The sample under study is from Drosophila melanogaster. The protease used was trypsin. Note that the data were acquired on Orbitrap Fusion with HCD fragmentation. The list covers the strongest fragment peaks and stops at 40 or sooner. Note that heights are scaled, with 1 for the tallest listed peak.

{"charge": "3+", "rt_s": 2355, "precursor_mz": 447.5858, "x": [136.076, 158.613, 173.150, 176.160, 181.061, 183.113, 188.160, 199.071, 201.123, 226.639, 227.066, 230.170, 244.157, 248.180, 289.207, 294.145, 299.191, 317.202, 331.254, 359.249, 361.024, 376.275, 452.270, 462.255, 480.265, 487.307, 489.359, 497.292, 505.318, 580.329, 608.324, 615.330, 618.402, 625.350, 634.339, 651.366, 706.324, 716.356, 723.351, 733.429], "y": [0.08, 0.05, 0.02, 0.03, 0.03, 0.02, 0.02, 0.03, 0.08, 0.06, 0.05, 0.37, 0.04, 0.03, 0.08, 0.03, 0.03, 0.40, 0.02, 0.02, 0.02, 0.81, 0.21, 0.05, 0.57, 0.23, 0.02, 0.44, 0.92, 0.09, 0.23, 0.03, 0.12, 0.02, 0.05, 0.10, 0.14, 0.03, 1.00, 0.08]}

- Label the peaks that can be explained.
  - imm. Y, 136.076
- intact tag, 230.170
- y2-H2O++, 244.157
- a1+, 289.207
- b1+, 317.202
- y1-NH3+, 359.249
- y1+, 376.275
- a2+, 452.270
- b2-H2O+, 462.255
- b2+, 480.265
- y2-H2O+, 487.307
- y2+, 505.318
- a3+, 580.329
- b3+, 608.324
- y3+, 618.402
- b4-NH3+, 706.324
- b4+, 723.351
- y4+, 733.429

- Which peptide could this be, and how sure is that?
  (tmt)-SYQDLEK(tmt)
Posterior probability: 99%

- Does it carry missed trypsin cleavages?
  It has none.

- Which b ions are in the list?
  b1, b2, b3 and b4.